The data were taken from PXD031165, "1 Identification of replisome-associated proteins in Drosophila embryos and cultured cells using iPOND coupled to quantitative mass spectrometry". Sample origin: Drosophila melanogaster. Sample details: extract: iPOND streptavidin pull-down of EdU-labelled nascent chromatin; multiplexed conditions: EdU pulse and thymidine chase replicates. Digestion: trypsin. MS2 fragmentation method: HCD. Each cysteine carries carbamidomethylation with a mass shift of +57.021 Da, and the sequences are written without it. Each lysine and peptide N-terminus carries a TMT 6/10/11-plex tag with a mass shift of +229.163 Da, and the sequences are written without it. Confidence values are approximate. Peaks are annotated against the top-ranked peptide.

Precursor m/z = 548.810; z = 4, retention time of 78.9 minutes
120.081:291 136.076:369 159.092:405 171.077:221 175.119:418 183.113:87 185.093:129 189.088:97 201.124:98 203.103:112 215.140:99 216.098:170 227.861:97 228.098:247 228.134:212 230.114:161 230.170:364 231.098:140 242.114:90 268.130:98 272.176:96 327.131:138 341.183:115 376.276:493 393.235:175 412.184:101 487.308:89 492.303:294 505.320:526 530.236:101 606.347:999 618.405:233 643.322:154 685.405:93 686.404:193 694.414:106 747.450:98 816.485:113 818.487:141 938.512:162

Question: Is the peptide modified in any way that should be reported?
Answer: No, there is none to report.

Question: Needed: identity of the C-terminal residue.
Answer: Lysine (K)

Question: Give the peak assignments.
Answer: 606.347: b3+ | 505.320: y2+ | 376.276: y1+ | 136.076: immonium Y | 230.170: whole tag | 492.303: b2+ | 618.405: y3+ | 393.235: b1+ | 216.098: internal NT | 818.487: y5+ | 231.098: internal TE | 816.485: b5+ | 203.103: internal TE-CO | 215.140: internal LT | 747.450: y4+ | 487.308: y2-H2O+

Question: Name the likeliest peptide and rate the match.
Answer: YVNPLTENTLAEIEK
Certainty: 99%
Also possible: n/a

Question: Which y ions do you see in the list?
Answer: y1, y2, y3, y4 and y5.